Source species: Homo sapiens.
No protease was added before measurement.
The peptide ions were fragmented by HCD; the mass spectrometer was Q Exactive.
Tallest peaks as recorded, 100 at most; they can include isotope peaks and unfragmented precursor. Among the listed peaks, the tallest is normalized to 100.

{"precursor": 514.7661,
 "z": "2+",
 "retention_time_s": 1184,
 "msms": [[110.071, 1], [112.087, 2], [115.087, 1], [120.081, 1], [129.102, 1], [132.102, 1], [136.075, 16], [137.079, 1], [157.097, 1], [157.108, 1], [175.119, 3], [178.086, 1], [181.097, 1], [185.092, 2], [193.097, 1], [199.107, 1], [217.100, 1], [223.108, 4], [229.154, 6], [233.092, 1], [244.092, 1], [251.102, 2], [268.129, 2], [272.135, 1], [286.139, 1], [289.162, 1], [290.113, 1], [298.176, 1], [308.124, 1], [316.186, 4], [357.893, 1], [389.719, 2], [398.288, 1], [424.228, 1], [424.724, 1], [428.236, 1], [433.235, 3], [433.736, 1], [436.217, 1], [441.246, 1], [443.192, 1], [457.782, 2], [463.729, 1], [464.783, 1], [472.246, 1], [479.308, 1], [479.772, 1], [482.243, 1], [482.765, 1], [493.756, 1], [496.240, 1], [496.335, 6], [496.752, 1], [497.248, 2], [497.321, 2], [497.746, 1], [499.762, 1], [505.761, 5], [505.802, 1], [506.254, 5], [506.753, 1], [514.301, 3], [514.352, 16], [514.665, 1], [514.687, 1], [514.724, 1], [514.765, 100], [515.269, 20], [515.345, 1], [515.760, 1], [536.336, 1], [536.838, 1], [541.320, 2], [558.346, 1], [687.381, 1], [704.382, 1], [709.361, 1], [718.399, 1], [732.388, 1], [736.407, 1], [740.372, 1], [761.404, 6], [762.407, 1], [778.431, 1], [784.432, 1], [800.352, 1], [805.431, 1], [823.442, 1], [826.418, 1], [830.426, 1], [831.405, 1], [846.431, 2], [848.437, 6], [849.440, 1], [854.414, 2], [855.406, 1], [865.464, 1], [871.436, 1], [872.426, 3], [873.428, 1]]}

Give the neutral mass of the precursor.
1027.518 Da, which is the difference m/z − 1.00728 multiplied by 2.

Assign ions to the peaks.
mz,ion
175.119,y1 +R
289.162,y2 +N
558.346,y4 +IR
778.431,y6 +GY
389.719,y6++
865.464,y7 +S
433.235,y7++
251.102,b2 +YS
308.124,b3 +G
740.372,b6 +YIR
854.414,b7 +N
157.108,y1-H2O
272.135,y2-NH3
428.236,y3-NH3
541.320,y4-NH3
704.382,y5-NH3
761.404,y6-NH3
848.437,y7-NH3
424.228,y7-H2O++
424.724,y7-NH3++
233.092,b2-H2O
290.113,b3-H2O
223.108,a2
826.418,a7
505.761,precursor-H2O++
506.254,precursor-NH3++
514.765,precursor++
112.087,imm. R-NH3
136.075,imm. Y
137.079,imm. Y isotope
433.736,y7++ isotope
506.753,precursor-NH3++ isotope
515.269,precursor++ isotope
762.407,y6-NH3 isotope
849.440,y7-NH3 isotope

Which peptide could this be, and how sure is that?
YSGYIRNR, 0.99

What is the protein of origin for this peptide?
Structural maintenance of chromosomes flexible hinge domain-containing protein 1 (SMCHD1, A6NHR9), residues 283 to 290.

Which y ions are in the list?
y1, y2, y4, y6 and y7.

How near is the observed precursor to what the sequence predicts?
With a calculated m/z of 514.7672, the error comes to -2.2 ppm.